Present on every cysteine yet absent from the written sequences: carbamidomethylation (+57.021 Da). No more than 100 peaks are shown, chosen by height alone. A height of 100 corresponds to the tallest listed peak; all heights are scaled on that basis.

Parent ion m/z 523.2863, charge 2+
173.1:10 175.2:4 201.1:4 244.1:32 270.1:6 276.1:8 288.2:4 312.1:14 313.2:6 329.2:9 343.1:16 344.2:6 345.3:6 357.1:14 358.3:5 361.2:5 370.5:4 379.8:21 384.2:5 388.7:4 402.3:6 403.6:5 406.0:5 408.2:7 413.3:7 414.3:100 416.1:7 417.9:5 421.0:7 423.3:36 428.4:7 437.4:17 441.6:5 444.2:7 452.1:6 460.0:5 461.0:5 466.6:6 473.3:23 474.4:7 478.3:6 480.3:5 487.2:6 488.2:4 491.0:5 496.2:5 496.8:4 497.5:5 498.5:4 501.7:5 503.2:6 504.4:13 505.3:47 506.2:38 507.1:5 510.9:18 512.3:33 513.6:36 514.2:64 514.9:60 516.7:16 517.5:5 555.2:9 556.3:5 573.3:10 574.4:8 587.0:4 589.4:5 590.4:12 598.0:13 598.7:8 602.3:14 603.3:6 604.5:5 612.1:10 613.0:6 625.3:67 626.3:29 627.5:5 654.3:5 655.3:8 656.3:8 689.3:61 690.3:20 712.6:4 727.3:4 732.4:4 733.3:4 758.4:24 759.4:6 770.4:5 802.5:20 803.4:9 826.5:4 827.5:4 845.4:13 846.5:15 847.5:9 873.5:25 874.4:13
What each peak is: 175.2 [y_1 +R], 288.2 [y_2 +L], 473.3 [y_4 +GQ], 602.3 [y_5 +E], 689.3 [y_6 +S], 802.5 [y_7 +L], 873.5 [y_8 +A], 437.4 [y_8^2+], 173.1 [b_2 +TA], 244.1 [b_3 +A], 357.1 [b_4 +L], 444.2 [b_5 +S], 573.3 [b_6 +E], 758.4 [b_8 +GQ], 555.2 [b_6-H2O], 329.2 [a_4], 514.2 [precursor-H2O^2+], 358.3 [b_4 isotope], 474.4 [y_4 isotope], 603.3 [y_5 isotope], 690.3 [y_6 isotope], 759.4 [b_8 isotope], 803.4 [y_7 isotope], 874.4 [y_8 isotope]
Interpretation: TAALSEGQLR (99%)
Mods: none; Precursor mass error: +1.6 ppm; Organism: Chlamydomonas reinhardtii; Measured neutral mass: 1044.558 Da; Order not fixed by the main ion series: T1-A2, G7-Q8

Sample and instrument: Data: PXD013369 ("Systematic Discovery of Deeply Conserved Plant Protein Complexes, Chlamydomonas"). The sample derives from Chlamydomonas reinhardtii. Protein cleavage by trypsin. Low-resolution MS/MS; allow 0.5 m/z on fragment masses.